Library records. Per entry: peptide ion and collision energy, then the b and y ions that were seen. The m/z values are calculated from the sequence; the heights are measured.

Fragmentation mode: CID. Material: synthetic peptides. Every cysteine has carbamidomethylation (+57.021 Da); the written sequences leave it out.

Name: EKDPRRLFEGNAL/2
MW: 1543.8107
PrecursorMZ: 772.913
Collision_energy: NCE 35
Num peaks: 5
521.793 1 b8^2+
586.315 2 b9^2+
586.830 100 y10^2+
707.365 2 b12^2+
708.391 4 y12^2+

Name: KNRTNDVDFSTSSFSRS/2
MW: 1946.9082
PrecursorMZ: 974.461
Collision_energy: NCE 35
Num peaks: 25
399.246 2 b3
496.251 1 y4
500.294 2 b4
583.283 2 y5
614.337 4 b5
667.797 1 y12^2+
670.315 3 y6
729.364 62 b6
771.363 3 y7
800.374 2 b14^2+
828.432 6 b7
843.890 1 b15^2+
853.392 22 y15^2+
858.395 8 y8
910.414 6 y16^2+
921.940 51 b16^2+
943.459 100 b8
1005.464 99 y9
1090.528 3 b9
1120.491 9 y10
1177.560 2 b10
1219.559 66 y11
1334.586 3 y12
1448.629 2 y13
1549.677 4 y14

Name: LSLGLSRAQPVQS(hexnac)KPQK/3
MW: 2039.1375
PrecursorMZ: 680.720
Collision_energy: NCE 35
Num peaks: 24
371.229 1 b4
372.224 3 y3
463.775 3 b9^2+
484.313 1 b5
500.319 1 y4
512.301 2 b10^2+
557.809 6 y8^2+
561.835 4 b11^2+
571.345 1 b6
621.838 1 y9^2+
625.864 3 b12^2+
727.446 1 b7
735.407 2 y11^2+
770.920 1 b13^2+
778.923 11 y12^2+
790.430 3 y5
798.483 3 b8
835.465 3 y13^2+
863.976 17 y14^2+
918.489 35 y6
920.518 100 y15^2+
926.542 9 b9
964.034 5 y16^2+
1114.610 2 y8